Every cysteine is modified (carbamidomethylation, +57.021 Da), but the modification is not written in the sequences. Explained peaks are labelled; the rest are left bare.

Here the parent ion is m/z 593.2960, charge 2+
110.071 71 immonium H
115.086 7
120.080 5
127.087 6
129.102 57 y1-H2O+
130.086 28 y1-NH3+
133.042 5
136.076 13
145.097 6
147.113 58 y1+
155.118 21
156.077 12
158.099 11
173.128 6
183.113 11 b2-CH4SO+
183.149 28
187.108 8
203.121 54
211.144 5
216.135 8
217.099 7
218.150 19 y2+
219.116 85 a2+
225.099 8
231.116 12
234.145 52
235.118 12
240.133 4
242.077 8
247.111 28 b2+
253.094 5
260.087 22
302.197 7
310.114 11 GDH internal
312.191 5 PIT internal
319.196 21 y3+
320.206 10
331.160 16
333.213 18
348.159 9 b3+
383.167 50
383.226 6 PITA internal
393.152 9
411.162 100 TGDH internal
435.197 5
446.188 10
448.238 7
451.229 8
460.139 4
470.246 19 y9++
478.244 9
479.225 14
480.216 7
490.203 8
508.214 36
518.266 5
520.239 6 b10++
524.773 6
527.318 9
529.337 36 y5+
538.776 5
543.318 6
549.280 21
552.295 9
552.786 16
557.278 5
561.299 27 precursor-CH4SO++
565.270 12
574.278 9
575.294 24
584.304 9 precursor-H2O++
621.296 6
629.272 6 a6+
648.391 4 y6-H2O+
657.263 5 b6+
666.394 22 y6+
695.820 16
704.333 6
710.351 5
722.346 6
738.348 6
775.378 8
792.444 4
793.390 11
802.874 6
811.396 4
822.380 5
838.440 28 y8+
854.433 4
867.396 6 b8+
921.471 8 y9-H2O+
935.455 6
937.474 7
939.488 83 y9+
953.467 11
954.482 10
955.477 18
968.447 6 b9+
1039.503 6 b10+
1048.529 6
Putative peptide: M[Oxidation]VTGDHPITAK
Reliability: 90%
Close rivals: none
PTMs: oxidation on M1; Calculated monoisotopic mass: 1184.5860 Da; Matched intensity: 49%; Bonds covered: 7 of 10; Termini: one end was not made by the enzyme

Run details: The study covers Homo sapiens and Mus musculus. The sample: strain: C57BL/6; material: cerebellum; genotype: Sacs knockout; extract: whole tissue lysate (8 M urea); method: Orbitrap Exploris 480. Enzyme: trypsin. Peptide fragmentation: HCD.